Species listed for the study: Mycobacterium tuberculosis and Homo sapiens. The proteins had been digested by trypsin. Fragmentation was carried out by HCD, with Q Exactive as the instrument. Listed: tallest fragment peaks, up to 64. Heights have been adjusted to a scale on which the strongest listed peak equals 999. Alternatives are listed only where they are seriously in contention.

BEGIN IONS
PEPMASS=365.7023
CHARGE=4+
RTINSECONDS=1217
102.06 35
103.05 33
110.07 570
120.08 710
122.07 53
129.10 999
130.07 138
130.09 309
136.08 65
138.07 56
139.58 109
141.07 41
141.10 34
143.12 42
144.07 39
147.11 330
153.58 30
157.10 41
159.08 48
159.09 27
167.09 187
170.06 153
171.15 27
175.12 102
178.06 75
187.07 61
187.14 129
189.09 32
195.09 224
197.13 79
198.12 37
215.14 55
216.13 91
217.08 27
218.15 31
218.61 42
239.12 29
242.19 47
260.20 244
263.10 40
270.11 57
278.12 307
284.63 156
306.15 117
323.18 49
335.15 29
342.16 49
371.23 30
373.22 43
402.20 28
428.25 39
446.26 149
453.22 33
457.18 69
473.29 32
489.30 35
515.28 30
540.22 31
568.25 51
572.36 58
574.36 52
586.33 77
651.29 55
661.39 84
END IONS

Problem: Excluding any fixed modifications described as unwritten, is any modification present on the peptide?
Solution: No modifications to list.

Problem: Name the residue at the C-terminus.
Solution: It is lysine (K).

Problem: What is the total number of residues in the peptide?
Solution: 13 residues in total.

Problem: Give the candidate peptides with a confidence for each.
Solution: KGHFDTLSKGELK 99%

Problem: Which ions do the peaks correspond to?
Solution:
102.06 → imm(E)
110.07 → imm(H)
120.08 → imm(F)
129.10 → y1-H2O
130.09 → y1-NH3
147.11 → y1
153.58 → b3-NH3²⁺
159.08 → GE-CO internal
167.09 → GH-CO internal
187.07 → GE internal
187.14 → TL-CO internal
189.09 → DT-CO internal
195.09 → GH internal
197.13 → TL-H2O internal
198.12 → SK-H2O internal
215.14 → TL internal
216.13 → SK internal
217.08 → DT internal
242.19 → y2-H2O
260.20 → y2
263.10 → FD internal
284.63 → b5-NH3²⁺
306.15 → b3-NH3
323.18 → b3
335.15 → b6-NH3²⁺
342.16 → GHF internal
371.23 → y3-H2O
402.20 → SKGE internal
428.25 → y4-H2O
446.26 → y4
453.22 → b4-NH3
457.18 → GHFD internal
568.25 → b5-NH3
574.36 → y5
661.39 → y6

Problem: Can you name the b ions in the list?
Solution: b3.